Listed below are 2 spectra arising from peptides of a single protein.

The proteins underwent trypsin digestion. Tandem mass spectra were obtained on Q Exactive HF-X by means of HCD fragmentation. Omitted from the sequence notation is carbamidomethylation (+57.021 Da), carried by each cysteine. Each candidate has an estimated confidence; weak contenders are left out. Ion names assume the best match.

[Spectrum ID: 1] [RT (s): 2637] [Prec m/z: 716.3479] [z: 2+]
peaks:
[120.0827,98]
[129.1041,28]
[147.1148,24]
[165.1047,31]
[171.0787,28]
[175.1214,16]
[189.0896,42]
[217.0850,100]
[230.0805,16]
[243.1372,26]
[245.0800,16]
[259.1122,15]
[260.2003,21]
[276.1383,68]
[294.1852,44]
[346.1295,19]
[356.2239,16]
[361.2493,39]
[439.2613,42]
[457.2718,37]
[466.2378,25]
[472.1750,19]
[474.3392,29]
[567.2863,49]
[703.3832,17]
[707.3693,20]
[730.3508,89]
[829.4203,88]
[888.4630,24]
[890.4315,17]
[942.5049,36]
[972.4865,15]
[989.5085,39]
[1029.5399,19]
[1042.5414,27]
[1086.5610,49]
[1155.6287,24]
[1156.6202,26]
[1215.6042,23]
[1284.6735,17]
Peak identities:
mz,ion
147.1148,y1 +K
294.1852,y2 +F
466.2378,y4 +GD
567.2863,y5 +T
730.3508,y6 +Y
829.4203,y7 +V
942.5049,y8 +I
1029.5399,y9 +S
1086.5610,y10 +G
1215.6042,y11 +E
217.0850,b2 +TD
346.1295,b3 +E
129.1041,y1-H2O
472.1750,b5-H2O
189.0896,a2
245.0800,int. DE
120.0827,Imm-F
Proposed peptide: TDEGSIVYTGDFK - 0.99

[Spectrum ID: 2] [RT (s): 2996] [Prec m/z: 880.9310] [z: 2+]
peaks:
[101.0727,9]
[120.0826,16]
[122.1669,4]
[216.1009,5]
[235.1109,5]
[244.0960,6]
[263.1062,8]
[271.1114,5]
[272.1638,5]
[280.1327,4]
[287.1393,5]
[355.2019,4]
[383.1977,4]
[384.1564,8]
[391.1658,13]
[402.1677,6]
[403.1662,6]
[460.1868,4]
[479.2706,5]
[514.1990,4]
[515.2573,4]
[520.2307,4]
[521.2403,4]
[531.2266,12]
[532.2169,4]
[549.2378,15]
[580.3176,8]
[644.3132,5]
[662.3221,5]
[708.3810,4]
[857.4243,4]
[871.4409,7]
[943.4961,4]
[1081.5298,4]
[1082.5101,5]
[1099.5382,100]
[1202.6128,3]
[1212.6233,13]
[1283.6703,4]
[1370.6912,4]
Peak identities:
mz,ion
479.2706,y4
580.3176,y5 +T
708.3810,y6 +Q
871.4409,y7 +Y
1099.5382,y9 +PM
1212.6233,y10 +I
1283.6703,y11 +A
1370.6912,y12 +S
263.1062,b2 +FD
391.1658,b3 +Q
549.2378,b5 +SA
662.3221,b6 +I
1081.5298,y9-H2O
1082.5101,y9-NH3
460.1868,b4-H2O
531.2266,b5-H2O
532.2169,b5-NH3
644.3132,b6-H2O
235.1109,a2
521.2403,a5
216.1009,int. QS
244.0960,int. DQ
272.1638,int. SAI
287.1393,int. QSA
402.1677,int. DQSA
520.2307,int. PMYQ
101.0727,Imm-Q
120.0826,Imm-F
Proposed peptide: FDQSAIPMYQTNFAK - 0.99

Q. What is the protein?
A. Ribonuclease J (rnj, A0A4R9CHE4, Carnobacterium divergens).

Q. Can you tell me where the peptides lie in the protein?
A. TDEGSIVYTGDFK (150-162), FDQSAIPMYQTNFAK (163-177).

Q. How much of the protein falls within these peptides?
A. Sequence coverage: 28/560 residues, 5%.